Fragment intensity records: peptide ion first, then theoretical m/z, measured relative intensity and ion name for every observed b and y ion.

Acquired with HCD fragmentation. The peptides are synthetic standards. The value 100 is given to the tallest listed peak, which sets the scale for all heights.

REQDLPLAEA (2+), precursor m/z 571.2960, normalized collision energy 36
219.098 6 y2
286.151 1 b2
290.135 3 y3
321.664 8 b5^2+
370.190 13 b6^2+
414.210 2 b3
500.271 3 y5
529.237 71 b4
642.321 100 b5
739.373 3 b6
852.457 49 b7
923.495 37 b8
1052.537 2 b9

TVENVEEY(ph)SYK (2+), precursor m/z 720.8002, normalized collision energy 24
147.113 10 y1
201.123 93 b2
330.166 26 b3
397.208 9 y3
444.209 23 b4
543.277 33 b5
620.742 54 y9^2+
640.238 22 y4
670.276 12 y10^2+
769.280 34 y5
898.323 92 y6
997.391 43 y7
1111.434 85 y8
1240.477 100 y9

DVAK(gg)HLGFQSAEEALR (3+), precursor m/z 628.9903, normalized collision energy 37
175.119 50 y1
215.103 29 b2
288.203 9 y2
359.240 24 y3
488.283 39 y4
617.325 45 y5
679.347 15 y12^2+
688.362 45 y6
775.394 100 y7
903.453 20 y8
1107.543 45 y10
1220.627 20 y11

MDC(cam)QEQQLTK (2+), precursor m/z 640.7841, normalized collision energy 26
147.113 25 y1
247.075 35 b2
248.160 54 y2
361.245 30 y3
407.105 33 b3
489.303 26 y4
517.750 100 y8^2+
535.164 12 b4
575.264 18 y9^2+
617.362 34 y5
664.207 14 b5
746.404 69 y6
792.265 8 b6
874.463 52 y7
920.324 12 b7
1033.408 14 b8
1034.494 52 y8
1134.455 7 b9
1149.521 54 y9

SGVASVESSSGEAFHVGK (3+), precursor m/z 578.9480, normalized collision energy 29
145.061 18 b2
147.113 14 y1
204.134 39 y2
244.129 100 b3
303.203 22 y3
315.166 20 b4
329.687 2 y6^2+
394.208 2 y7^2+
402.198 7 b5
422.719 6 y8^2+
440.262 25 y4
466.235 11 y9^2+
501.267 4 b6
509.751 10 y10^2+
553.267 26 y11^2+
587.330 15 y5
617.789 49 y12^2+
658.367 25 y6
667.323 33 y13^2+
710.839 65 y14^2+
746.357 100 y15^2+
787.410 10 y7
795.892 8 y16^2+
824.402 5 y17^2+
844.431 27 y8
931.463 27 y9
1018.495 24 y10
1105.527 40 y11
1234.570 18 y12
1333.638 2 y13

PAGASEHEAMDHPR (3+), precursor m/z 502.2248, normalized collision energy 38
169.097 17 b2
175.119 38 y1
226.119 14 b3
272.172 42 y2
297.156 5 b4
325.648 9 b7^2+
390.170 14 b8^2+
409.231 100 y3
496.722 24 y8^2+
513.230 11 b6
524.258 10 y4
604.759 6 y10^2+
640.278 3 y11^2+
650.289 4 b7
655.298 22 y5
668.789 20 y12^2+
704.307 20 y13^2+
726.335 58 y6
855.378 49 y7
992.437 21 y8

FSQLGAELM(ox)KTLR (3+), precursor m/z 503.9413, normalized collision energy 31
175.119 28 y1
235.108 25 b2
288.203 7 y2
332.694 6 y5^2+
363.166 11 b3
389.251 25 y3
453.758 9 y7^2+
489.276 24 y8^2+
517.346 21 y4
517.787 100 y9^2+
574.329 72 y10^2+
638.358 16 y11^2+
664.381 24 y5
681.874 39 y12^2+
777.465 20 y6
906.508 17 y7
1034.566 32 y9
1147.650 8 y10

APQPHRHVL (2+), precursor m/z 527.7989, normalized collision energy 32
169.097 10 b2
231.170 3 y2
297.156 6 b3
368.229 2 y3
379.725 15 y6^2+
412.717 16 b7^2+
462.252 11 b8^2+
492.280 20 y8^2+
524.330 7 y4
661.389 7 y5
687.369 3 b6
758.442 100 y6
824.427 7 b7
886.501 16 y7

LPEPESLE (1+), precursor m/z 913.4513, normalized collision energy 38
148.060 44 y1
211.144 89 b2
261.145 30 y2
340.187 62 b3
348.177 18 y3
437.239 8 b4
477.219 11 y4
566.282 9 b5
574.272 100 y5
653.314 13 b6

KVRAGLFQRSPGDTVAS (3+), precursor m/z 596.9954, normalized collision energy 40
106.050 12 y1
177.087 13 y2
384.272 2 b3
528.825 5 b9^2+
572.341 3 b10^2+
625.414 2 b6
649.378 4 b12^2+
706.891 100 b13^2+
757.415 19 b14^2+
772.483 1 b7
806.950 5 b15^2+
842.468 1 b16^2+

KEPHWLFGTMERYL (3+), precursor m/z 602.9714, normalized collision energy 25
132.102 71 y1
295.165 15 y2
339.672 62 b5^2+
356.178 6 y5^2+
396.214 100 b6^2+
406.702 7 y6^2+
469.748 66 b7^2+
492.257 40 b4
498.259 22 b8^2+
508.747 25 y8^2+
548.782 21 b9^2+
565.289 9 y9^2+
580.309 26 y4
614.303 19 b10^2+
678.336 15 b5
711.349 37 y5
775.385 40 y12^2+
791.420 19 b6
812.397 26 y6
839.906 27 y13^2+
869.419 87 y7
1016.487 93 y8
1129.571 14 y9